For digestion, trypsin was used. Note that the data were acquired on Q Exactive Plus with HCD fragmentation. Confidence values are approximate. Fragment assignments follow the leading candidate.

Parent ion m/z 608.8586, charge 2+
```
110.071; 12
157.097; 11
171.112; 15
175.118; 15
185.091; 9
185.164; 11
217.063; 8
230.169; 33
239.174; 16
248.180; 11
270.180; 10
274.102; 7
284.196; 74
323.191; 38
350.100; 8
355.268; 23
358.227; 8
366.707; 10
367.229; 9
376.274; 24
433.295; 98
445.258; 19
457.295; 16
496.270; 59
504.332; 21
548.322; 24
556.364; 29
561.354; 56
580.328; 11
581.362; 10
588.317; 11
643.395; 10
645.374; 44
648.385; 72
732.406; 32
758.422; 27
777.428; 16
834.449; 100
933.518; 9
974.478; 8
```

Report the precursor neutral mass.
Computed: 1215.703 Da. Method: (m/z − 1.00728) × 2.

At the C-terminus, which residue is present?
Lysine, i.e. K.

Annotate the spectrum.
{"157.097": "int. VG", "171.112": "b2", "230.169": "whole tag", "270.180": "int. GLV", "274.102": "int. GES", "284.196": "b3", "376.274": "y1", "433.295": "y2", "504.332": "y3", "561.354": "y4", "648.385": "y5", "777.428": "y6", "834.449": "y7", "933.518": "y8"}

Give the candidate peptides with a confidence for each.
#1 LGLVGESGAGK(tmt), 0.99

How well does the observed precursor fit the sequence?
theoretical_mz=608.8586; error=0.0 ppm.